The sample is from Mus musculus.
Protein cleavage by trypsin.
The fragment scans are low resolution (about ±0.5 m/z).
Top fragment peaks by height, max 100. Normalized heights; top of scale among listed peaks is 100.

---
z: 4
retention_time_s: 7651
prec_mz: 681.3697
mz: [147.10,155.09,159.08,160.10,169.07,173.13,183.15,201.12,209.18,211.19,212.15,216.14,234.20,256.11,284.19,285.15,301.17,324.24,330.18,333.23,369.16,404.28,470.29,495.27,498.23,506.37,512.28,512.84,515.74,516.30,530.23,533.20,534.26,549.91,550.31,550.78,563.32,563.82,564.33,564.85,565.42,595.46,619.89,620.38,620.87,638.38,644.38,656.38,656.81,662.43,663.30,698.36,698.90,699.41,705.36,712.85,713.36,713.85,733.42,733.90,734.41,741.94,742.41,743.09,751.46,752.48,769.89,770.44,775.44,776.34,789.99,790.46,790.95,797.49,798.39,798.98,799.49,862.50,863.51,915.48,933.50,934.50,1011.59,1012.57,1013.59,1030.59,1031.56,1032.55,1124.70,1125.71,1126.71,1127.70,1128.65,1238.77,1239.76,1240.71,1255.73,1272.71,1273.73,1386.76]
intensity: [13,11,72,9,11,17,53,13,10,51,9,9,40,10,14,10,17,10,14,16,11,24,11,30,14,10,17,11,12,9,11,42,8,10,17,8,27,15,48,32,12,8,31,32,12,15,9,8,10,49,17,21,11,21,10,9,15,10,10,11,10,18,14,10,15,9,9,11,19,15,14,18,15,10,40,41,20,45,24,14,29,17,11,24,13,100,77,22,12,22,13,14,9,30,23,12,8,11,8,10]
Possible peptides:
* IPIGTLRPYLNWNGPPASLEEAVSK [99%]
Modifications: none
Calculated monoisotopic mass: 2721.4490 Da
Precursor mass error: +0.3 ppm
Share of listed intensity explained: 54%
Backbone bonds with an ion: 20 of 24
Taxon: Mus musculus
Neutral mass: 2721.450 Da
Fragment matches: y1 147.10, Imm-W 159.08, a2 183.15, b2 211.19, y2-H2O 216.14, y2 234.20, b3 324.24, y3 333.23, y4 404.28, b9^2 506.37, y5 533.20, y5 13C 534.26, y11^2 564.33, b6 595.46, b11^2 619.89, y6-H2O 644.38, y6 662.43, y6 13C 663.30, b12^2 712.85, b7 751.46, b7 13C 752.48, b13^2 769.89, y7 775.44, b14^2 798.39, y8 862.50, y8 13C 863.51, y9-H2O 915.48, y9 933.50, y9 13C 934.50, b9 1011.59, y10-H2O 1012.57, y10 1030.59, y10 13C 1031.56, b10 1124.70, y11 1127.70, y11 13C 1128.65, b11 1238.77, b11 13C 1239.76